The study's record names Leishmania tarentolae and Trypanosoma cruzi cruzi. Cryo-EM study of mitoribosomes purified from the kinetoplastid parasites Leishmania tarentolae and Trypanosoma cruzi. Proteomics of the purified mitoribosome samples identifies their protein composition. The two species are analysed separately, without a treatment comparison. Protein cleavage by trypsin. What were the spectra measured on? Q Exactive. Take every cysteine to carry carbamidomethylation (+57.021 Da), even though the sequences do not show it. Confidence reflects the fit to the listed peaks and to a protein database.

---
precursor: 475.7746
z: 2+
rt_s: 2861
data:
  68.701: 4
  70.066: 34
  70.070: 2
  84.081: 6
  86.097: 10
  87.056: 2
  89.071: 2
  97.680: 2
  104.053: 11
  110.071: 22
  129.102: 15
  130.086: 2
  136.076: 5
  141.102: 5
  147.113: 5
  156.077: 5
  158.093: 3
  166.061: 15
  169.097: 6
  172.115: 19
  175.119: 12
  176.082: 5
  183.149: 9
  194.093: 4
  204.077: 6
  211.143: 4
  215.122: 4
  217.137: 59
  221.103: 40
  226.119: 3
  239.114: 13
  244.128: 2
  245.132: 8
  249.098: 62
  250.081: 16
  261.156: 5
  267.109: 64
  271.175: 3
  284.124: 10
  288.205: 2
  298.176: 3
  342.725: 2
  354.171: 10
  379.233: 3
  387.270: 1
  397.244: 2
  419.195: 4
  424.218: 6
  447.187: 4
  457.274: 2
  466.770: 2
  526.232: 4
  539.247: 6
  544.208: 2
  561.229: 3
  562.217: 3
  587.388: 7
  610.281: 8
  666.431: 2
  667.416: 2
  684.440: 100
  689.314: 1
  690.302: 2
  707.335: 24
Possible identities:
1. EHPISVLR (prob. 99%)
Modifications: none | Molecular formula: C42H71N13O12 | Error: +0.1 ppm | Explained intensity: 51% | Bonds covered: 5 of 7 | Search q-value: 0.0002 | Organism: Leishmania tarentolae
Explained peaks:
imm. P	70.07
imm. L/I	86.10
imm. H	110.07
y1-NH3	158.09
y1	175.12
int(PI-CO)	183.15
int(PI)	211.14
a2	239.11
b2-H2O	249.10
b2	267.11
y2-NH3	271.18
y2	288.21
int(PIS)	298.18
y6(2+)	342.73
y3	387.27
int(PISV)	397.24
y4-NH3	457.27
precursor-H2O(2+)	466.77
y5	587.39
y6-H2O	666.43
y6-NH3	667.42
y6	684.44
Probably mixed in: MIPADYNK, 2+, precursor 476.23. Ions: y1 147.11, b2 245.13, y2 261.16, y3 424.22, y4 539.25, y5 610.28, y6 707.34